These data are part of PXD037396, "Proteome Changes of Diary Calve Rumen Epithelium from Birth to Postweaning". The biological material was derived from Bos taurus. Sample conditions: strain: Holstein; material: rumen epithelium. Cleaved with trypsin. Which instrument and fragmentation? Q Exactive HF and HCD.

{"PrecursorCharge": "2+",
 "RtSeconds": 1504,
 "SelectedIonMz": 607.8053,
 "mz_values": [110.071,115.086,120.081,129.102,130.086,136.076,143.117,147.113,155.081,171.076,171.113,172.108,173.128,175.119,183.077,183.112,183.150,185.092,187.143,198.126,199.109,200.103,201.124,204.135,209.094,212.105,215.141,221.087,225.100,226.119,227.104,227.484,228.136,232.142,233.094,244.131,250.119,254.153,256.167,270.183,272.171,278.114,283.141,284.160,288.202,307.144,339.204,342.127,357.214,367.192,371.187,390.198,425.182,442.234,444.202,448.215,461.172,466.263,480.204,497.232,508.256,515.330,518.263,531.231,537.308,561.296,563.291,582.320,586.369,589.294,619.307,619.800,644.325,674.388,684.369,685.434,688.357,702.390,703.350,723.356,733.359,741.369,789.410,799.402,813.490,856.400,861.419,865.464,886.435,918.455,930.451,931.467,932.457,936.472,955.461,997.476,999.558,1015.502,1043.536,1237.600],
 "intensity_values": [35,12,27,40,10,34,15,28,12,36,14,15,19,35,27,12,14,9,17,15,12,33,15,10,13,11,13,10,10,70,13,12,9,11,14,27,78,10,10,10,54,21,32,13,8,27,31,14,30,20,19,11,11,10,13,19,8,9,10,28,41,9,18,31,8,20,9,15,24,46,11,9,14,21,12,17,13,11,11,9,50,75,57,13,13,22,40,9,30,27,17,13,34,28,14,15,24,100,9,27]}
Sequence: AQPEDIISEGR (99%)
Modified residues: none; Chemical formula: C50H83N15O20; Mass error: +1.8 ppm; Matched intensity: 19%; Bond coverage: 8 of 10; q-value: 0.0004; Protein: Sulfurtransferase (MPST, A0A3Q1M9D2); Location: 565-575; Residues whose order the peaks leave open: A1-Q2, S8-E9
Annotated peaks: y1 at 175.119 | y2 at 232.142 | y4 at 448.215 | y5 at 561.296 | y6 at 674.388 | y7 at 789.410 | y8 at 918.455 | y9 at 1015.502 | y9++ at 508.256 | b2 at 200.103 | b2-NH3 at 183.077 | a2 at 172.108